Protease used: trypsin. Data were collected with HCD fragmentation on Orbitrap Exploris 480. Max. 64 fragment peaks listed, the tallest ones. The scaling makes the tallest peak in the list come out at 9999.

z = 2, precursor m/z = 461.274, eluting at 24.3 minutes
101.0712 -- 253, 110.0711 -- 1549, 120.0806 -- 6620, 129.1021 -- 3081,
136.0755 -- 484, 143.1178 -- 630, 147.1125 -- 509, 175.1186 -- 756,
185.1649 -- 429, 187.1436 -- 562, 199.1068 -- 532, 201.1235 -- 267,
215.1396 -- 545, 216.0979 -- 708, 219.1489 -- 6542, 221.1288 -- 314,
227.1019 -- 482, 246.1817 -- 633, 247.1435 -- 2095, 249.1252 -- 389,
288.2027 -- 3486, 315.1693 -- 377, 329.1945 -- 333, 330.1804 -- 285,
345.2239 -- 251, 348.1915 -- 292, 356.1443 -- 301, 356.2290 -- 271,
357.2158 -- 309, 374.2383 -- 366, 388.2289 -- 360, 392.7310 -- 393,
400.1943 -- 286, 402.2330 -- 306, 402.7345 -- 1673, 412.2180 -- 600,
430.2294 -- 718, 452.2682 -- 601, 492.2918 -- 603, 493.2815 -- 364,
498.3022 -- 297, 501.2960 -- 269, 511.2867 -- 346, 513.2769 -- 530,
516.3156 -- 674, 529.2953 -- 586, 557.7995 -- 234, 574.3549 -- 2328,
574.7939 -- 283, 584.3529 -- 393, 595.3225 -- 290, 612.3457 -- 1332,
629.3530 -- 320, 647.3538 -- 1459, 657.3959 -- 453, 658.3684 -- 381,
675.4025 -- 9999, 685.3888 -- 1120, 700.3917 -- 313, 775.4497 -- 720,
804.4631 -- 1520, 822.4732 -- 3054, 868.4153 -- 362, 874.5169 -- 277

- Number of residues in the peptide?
  A total of 8 residues.

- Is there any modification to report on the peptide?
  None to report.

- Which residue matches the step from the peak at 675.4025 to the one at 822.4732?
  Spacing 147.0707 -> phenylalanine (F), residue mass 147.0684.

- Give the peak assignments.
    147.1125 y1 +K
  246.1817 y2 +V
  374.2383 y3 +Q
  574.3549 y5 +LS
  675.4025 y6 +T
  822.4732 y7 +F
  247.1435 b2 +VF
  348.1915 b3 +T
  129.1021 y1-H2O
  356.2290 y3-H2O
  357.2158 y3-NH3
  657.3959 y6-H2O
  804.4631 y7-H2O
  402.7345 y7-H2O^2+
  330.1804 b3-H2O
  219.1489 a2
  452.2682 parent-H2O^2+
  187.1436 int(TL-CO)
  201.1235 int(LS)
  215.1396 int(TL)
  216.0979 int(SQ)
  221.1288 int(FT-CO)
  249.1252 int(FT)
  430.2294 int(TLSQ)
  101.0712 imm(Q)
  120.0806 imm(F)

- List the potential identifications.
  VFTLSQVK
Est. probability: 0.99

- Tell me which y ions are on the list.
  y1, y2, y3, y5, y6 and y7.

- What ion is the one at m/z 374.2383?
  Assignment for m/z 374.2383: y3, i.e. the last 3 residues (QVK), charge 1+.

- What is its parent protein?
  Tryptophanase (Amuc_1995, B2UP35), residues 423 to 430.